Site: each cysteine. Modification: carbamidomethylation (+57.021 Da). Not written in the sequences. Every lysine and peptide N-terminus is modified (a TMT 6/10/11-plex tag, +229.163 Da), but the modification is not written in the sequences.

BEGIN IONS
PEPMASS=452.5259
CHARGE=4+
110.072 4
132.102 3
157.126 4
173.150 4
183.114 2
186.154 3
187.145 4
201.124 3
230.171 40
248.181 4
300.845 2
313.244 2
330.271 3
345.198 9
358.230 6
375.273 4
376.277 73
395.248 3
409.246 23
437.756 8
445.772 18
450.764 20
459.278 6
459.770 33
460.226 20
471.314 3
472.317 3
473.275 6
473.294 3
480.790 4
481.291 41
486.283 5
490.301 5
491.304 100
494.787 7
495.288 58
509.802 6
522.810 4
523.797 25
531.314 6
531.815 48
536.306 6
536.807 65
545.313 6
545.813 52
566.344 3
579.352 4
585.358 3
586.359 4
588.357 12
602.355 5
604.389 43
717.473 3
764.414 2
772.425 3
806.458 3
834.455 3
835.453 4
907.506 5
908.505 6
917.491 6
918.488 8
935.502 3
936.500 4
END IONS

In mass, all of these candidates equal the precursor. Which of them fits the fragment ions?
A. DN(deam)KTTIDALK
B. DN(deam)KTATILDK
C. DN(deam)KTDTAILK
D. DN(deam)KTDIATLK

B, peptide DN(deam)KTATILDK. Matching the b and y ions to the spectrum gives 5 for A, 11 for B, 5 for C and 5 for D.

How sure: 99%
Fragment ions:
* 491.304 = y2+
* 376.277 = y1+
* 536.807 = b6-H2O++
* 495.288 = b5++
* 545.813 = b6++
* 604.389 = y3+
* 230.171 = intact tag
* 459.770 = b4++
* 409.246 = b3++
* 460.226 = b2+
* 450.764 = b4-H2O++
* 345.198 = b1+
* 486.283 = b5-H2O++
* 602.355 = b7++
* 717.473 = y4+
* 473.294 = y2-H2O+